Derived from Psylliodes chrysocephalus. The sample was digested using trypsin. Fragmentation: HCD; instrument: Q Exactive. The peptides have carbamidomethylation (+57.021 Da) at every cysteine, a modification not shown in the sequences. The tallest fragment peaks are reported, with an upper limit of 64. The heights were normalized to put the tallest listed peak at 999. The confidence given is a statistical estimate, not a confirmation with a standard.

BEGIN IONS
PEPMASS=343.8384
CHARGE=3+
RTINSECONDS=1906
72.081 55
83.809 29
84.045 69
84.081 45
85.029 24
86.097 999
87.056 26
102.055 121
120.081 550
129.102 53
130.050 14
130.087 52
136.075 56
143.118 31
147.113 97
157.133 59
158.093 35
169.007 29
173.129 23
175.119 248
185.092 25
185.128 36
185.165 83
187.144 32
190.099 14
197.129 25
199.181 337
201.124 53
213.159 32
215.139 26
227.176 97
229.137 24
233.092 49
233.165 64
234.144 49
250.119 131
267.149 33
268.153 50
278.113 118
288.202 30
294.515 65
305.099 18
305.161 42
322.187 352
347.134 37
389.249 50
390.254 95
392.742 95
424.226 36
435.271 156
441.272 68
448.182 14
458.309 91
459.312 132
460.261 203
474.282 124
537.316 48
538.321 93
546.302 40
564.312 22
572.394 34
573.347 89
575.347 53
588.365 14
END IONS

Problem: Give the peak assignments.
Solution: y1 +R (175.119); y2 +F (322.187); y3 +L (435.271); y4 +E (564.312); b2 +NY (278.113); y1-NH3 (158.093); y2-NH3 (305.161); y4-H2O (546.302); b3-H2O (347.134); b4-H2O (448.182); a1 (87.056); a2 (250.119); E-H2O immonium (84.045); L/I immonium (86.097); E immonium (102.055); F immonium (120.081); Y immonium (136.075)

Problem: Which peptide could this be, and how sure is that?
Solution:
1. NYSTELFR (0.98)

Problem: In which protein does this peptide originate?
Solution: Myosin heavy chain, muscle (PSYICH_LOCUS1747, A0A9P0CBR1), residues 1473 to 1480.